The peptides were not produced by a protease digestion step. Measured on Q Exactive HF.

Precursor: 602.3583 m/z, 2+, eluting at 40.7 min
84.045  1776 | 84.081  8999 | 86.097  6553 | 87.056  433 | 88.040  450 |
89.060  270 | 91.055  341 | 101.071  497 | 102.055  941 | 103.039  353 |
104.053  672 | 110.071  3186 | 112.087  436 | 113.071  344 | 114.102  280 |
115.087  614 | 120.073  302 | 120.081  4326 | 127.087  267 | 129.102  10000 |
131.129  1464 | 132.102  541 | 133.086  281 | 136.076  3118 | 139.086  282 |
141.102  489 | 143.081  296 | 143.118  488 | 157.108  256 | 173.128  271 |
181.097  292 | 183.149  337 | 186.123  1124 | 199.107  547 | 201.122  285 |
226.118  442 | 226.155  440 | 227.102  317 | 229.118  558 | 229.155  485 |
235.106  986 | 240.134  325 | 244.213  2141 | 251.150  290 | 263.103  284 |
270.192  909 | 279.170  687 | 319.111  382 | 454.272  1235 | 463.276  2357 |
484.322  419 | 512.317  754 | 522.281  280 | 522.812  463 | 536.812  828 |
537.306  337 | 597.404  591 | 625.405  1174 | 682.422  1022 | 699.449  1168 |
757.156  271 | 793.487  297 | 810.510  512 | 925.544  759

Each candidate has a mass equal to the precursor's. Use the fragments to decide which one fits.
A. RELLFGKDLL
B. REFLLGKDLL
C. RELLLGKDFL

Selected: C, RELLLGKDFL. Matches among the b and y ions: 3 for A, 2 for B and 9 for C.

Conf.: almost certain, 98%
Peak identities:
132.102	y1
279.170	y2
512.317	b4
625.405	b5
682.422	b6
810.510	b7
925.544	b8
463.276	b8++
536.812	b9++
793.487	b7-NH3
454.272	b8-H2O++
484.322	a4
597.404	a5
84.045	imm. E-H2O
84.081	imm. K-NH3
86.097	imm. L/I
88.040	imm. D
102.055	imm. E
112.087	imm. R-NH3
120.081	imm. F